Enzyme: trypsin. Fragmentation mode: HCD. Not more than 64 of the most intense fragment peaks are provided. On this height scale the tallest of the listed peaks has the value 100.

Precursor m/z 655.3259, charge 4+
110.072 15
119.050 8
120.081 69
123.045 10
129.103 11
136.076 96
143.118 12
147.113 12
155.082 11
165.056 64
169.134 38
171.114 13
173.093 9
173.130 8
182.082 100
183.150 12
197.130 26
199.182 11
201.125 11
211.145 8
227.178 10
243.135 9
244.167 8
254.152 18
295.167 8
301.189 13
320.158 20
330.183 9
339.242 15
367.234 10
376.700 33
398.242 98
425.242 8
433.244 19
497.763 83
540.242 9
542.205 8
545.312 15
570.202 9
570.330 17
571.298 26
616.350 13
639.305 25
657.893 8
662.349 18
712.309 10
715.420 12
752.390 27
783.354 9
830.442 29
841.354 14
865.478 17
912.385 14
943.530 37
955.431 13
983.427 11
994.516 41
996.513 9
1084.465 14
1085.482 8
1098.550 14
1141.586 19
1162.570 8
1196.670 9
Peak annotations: {"y1": 182.082, "y2": 295.167, "b4": 540.242, "b5": 639.305, "b5^2": 320.158, "b6": 752.390, "b6^2": 376.700, "b7": 865.478, "b7^2": 433.244, "b8": 994.516, "b8^2": 497.763, "b9": 1141.586, "b9^2": 571.298, "b21^2": 1162.570, "b11-H2O^2": 662.349, "int. GI-CO": 143.118, "int. TA-H2O": 155.082, "int. GI": 171.114, "int. TA": 173.093, "int. VT-CO": 173.130, "int. LL-CO": 199.182, "int. VT": 201.125, "int. LL": 227.178, "int. LE": 243.135, "imm(H)": 110.072, "imm(F)": 120.081, "imm(Y)": 136.076}
Peptide call: RDHMVLLEFVTAAGITHGMDELY
Estimated confidence: strong, 90%
Modifications: none
Matched intensity: 53%
Cleavages seen: 8 of 22
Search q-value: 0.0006
Protein match: Green fluorescent protein (GFP, P42212)
Location: 215-237
Protein's organism: Aequorea victoria
Specificity: one end was not made by the enzyme